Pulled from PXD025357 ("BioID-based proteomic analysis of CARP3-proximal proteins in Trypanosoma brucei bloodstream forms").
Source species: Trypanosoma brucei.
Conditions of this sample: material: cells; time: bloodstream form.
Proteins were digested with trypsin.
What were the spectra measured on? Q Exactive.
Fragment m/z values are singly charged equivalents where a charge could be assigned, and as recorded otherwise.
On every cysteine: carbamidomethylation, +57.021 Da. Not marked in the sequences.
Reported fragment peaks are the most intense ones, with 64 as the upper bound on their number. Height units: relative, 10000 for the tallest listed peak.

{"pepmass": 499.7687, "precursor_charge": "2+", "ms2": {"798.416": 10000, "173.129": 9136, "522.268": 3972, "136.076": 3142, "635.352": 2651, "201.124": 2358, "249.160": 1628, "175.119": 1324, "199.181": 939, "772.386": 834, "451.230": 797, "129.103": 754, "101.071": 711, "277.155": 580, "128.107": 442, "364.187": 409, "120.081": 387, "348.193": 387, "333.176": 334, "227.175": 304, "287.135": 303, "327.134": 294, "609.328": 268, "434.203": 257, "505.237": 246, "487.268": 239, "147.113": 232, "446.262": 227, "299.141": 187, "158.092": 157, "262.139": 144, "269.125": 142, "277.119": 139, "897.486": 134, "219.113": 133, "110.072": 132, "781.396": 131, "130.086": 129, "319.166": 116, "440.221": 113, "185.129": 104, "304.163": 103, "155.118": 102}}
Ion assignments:
175.119  y1
304.163  y2
451.230  y3
522.268  y4
635.352  y5
798.416  y6
897.486  y7
201.124  b2
364.187  b3
158.092  y1-NH3
287.135  y2-NH3
434.203  y3-NH3
505.237  y4-NH3
781.396  y6-NH3
173.129  a2
185.129  internal IA
219.113  internal AF
249.160  internal YI-CO
277.119  internal FE
277.155  internal YI
348.193  internal YIA
120.081  immonium F
136.076  immonium Y
Call: TVYIAFER
Posterior probability: 99%
Mods: none; Molecular formula: C47H71N11O13; Calculated monoisotopic mass: 997.5233 Da; Precursor mass error: -0.4 ppm; Share of listed intensity explained: 85%; Bond coverage: 7 of 7; Protein match: Sodium stibogluconate resistance protein (Tb07.27E10.660, Q57ZF5); Residues: 228-235; Peptide ends: one end was not made by the enzyme; Order not fixed by the main ion series: none